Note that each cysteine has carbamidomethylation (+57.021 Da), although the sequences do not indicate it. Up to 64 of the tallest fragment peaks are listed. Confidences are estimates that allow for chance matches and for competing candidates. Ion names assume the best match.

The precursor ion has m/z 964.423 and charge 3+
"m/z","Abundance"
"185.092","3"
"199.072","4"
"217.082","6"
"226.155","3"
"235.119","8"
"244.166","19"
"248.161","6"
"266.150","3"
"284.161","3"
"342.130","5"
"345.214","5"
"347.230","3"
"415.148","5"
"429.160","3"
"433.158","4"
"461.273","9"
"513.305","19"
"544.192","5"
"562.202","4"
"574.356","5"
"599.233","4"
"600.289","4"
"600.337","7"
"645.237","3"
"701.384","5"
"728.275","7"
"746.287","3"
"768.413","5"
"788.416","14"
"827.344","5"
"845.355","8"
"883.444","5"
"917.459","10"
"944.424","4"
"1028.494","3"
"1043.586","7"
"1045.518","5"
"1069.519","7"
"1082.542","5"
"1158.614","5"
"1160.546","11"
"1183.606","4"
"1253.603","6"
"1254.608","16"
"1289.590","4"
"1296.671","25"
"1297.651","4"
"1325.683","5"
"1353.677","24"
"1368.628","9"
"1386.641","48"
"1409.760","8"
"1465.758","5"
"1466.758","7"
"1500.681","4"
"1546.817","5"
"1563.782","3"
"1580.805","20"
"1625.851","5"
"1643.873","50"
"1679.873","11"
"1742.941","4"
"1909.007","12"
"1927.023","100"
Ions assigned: 244.166 y2 | 345.214 y3 | 513.305 y5 | 600.337 y6 | 701.384 y7 | 788.416 y8 | 917.459 y9 | 1045.518 y10 | 1160.546 y11 | 1289.590 y12 | 1386.641 y13 | 1500.681 y14 | 217.082 b2 | 433.158 b4 | 562.202 b5 | 226.155 y2-H2O | 1028.494 y10-NH3 | 1368.628 y13-H2O | 199.072 b2-H2O | 415.148 b4-H2O | 544.192 b5-H2O | 645.237 b6-H2O | 746.287 b7-H2O | 845.355 b8-H2O | 944.424 b9-H2O | 342.130 int PED | 599.233 int PEDQE
Peptide: DTDTETTVVEDANNPEDQESTSPATPK
Match probability: 0.99
Molecular formula: C116H183N31O55 | Calculated monoisotopic mass: 2890.2476 Da | Share of listed intensity explained: 35% | Bonds covered: 15 of 26 | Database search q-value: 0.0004 | Protein's organism: Saccharomyces cerevisiae | Neutral mass: 2890.247 Da | Order not fixed by the main ion series: D1-T2, D3-T4, T6-N13, P23-A24, P26-K27

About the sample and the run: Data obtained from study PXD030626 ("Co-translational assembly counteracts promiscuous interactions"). Sample source (organism): Saccharomyces cerevisiae. The sample: material: affinity pull-down eluate. Digestion protease: trypsin. Recorded on Orbitrap Fusion Lumos. Processing: isotope clusters collapsed and converted to charge 1; other peaks left as measured.